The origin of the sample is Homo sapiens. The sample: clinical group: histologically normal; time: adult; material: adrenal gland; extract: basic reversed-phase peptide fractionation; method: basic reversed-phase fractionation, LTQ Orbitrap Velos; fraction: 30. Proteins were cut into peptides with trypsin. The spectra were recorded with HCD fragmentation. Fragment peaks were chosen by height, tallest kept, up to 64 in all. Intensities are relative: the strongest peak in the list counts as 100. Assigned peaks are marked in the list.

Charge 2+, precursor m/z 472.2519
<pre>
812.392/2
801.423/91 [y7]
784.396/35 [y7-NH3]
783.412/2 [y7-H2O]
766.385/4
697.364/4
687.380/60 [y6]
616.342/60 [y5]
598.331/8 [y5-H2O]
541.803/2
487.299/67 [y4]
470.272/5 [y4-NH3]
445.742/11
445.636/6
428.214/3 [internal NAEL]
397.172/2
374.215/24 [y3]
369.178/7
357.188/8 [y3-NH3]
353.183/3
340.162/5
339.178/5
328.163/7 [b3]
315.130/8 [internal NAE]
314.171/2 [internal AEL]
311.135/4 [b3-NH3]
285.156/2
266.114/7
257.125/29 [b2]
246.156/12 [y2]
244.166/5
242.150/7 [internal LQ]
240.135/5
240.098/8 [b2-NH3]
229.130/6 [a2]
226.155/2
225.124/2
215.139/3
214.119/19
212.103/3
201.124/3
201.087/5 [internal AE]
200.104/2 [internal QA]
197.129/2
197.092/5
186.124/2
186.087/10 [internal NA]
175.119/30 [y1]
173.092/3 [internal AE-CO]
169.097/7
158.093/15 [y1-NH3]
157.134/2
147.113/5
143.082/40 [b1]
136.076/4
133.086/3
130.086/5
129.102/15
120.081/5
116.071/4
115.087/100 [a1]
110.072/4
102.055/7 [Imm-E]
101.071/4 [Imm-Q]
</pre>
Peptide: [+43.0058]-VNAELQAR
Assignment confidence: 99%
Modifications: carbamylation on the N-terminus; Formula: C38H66N14O14; Calculated monoisotopic mass: 942.4883 Da; Intensity explained: 80%